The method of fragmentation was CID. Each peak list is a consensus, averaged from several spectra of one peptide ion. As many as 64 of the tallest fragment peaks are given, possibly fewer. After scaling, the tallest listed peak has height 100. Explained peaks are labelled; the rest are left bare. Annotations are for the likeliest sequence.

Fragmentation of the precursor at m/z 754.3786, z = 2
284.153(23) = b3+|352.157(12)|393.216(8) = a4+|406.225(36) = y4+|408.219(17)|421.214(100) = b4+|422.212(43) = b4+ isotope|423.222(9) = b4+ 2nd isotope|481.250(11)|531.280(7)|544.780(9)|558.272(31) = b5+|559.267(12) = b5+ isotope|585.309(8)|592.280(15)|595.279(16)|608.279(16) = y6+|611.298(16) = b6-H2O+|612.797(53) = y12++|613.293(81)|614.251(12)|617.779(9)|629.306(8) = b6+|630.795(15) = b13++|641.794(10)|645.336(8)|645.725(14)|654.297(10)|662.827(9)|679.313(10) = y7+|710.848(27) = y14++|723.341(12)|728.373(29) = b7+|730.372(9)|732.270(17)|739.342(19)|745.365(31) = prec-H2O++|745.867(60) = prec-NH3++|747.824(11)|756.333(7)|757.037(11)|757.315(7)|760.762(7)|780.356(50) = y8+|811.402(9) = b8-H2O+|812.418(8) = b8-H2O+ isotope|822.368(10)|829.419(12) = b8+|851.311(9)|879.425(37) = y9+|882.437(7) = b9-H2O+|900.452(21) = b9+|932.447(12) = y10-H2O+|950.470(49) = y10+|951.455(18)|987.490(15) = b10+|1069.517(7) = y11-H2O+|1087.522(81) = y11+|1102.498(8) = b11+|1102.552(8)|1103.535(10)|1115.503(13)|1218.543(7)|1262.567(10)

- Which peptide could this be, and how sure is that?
  SPVHHAVTASDGTTK (99%)